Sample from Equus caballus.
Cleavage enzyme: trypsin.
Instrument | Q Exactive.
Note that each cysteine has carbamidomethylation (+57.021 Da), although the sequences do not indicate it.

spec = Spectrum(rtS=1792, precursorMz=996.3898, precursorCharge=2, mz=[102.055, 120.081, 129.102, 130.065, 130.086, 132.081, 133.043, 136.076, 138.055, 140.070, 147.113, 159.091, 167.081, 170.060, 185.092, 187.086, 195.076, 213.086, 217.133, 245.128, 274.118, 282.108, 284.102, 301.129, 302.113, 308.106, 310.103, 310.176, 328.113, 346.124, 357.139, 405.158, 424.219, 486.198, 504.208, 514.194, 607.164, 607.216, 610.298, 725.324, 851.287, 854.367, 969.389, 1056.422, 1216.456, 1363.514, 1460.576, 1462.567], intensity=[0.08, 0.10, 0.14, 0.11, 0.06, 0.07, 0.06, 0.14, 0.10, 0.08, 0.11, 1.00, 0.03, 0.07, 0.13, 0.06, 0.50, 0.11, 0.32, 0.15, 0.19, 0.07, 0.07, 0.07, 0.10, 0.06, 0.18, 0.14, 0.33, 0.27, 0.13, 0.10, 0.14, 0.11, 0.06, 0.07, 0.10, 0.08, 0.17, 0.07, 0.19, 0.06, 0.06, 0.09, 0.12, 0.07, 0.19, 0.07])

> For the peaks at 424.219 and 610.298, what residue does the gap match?
The difference is 186.079, which corresponds to tryptophan (W), residue mass 186.079.

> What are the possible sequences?
ETDWPFCSDEDWNYK
Confidence in the match: confident

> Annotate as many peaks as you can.
mz,ion
147.113,y1
310.176,y2
424.219,y3
610.298,y4
725.324,y5
854.367,y6
969.389,y7
1056.422,y8
1216.456,y9
1363.514,y10
1460.576,y11
346.124,b3
129.102,y1-H2O
130.086,y1-NH3
213.086,b2-H2O
328.113,b3-H2O
514.194,b4-H2O
102.055,a1
217.133,int. PF-CO
245.128,int. PF
274.118,int. DW-CO
301.129,int. WN
302.113,int. DW
308.106,int. FC
405.158,int. PFC
607.216,int. PFCSD
120.081,immonium F
133.043,immonium C(cam)
136.076,immonium Y
159.091,immonium W